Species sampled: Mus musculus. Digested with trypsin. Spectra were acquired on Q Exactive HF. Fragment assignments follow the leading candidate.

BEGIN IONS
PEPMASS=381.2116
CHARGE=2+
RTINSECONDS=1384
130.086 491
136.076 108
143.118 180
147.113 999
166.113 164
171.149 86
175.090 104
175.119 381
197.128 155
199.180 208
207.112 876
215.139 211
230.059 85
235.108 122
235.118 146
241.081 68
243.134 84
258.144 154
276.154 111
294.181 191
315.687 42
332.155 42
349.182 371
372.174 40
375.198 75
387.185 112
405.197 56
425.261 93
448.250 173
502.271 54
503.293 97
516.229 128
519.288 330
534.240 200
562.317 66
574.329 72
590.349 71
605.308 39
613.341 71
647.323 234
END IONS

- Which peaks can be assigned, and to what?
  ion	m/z
y(1)+	175.119
y(3)+	349.182
y(5)+	519.288
a(2)+	215.139
y(4)+	448.250
internal AVS	258.144
b(2)+	243.134
y(3)-NH3+	332.155

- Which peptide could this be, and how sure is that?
  ELAVSSR
Probability: 0.95
Other candidates: none close

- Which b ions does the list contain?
  b2.